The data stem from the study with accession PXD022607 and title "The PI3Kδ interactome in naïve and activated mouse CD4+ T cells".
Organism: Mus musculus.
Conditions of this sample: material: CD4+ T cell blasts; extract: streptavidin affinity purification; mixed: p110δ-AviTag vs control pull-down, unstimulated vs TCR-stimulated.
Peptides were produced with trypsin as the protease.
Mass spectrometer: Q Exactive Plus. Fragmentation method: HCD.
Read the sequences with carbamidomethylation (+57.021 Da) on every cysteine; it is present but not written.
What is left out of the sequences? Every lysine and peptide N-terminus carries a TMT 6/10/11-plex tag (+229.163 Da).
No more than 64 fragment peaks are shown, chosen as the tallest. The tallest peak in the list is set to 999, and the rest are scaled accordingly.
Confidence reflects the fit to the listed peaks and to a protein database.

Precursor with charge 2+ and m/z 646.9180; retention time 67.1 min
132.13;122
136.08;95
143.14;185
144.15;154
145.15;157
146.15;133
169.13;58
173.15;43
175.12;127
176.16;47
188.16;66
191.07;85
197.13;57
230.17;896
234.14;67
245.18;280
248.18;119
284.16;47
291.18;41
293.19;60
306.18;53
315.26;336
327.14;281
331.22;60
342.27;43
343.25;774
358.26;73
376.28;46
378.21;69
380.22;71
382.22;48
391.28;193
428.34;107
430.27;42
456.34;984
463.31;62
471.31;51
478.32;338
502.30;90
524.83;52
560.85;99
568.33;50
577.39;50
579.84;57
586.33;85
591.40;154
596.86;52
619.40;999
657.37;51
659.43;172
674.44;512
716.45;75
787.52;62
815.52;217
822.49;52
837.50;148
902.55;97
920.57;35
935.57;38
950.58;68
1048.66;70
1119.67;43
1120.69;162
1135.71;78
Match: IIYIANK
Est. probability: 65%
Could also be: none close
Neutral mass: 1291.821 Da
Fragment matches: {"136.08": "imm. Y", "230.17": "cleaved tag", "315.26": "a1+", "343.25": "b1+", "358.26": "y1-H2O+", "376.28": "y1+", "428.34": "a2+", "456.34": "b2+", "591.40": "a3+", "619.40": "b3+", "674.44": "y4+", "837.50": "y5+", "950.58": "y6+"}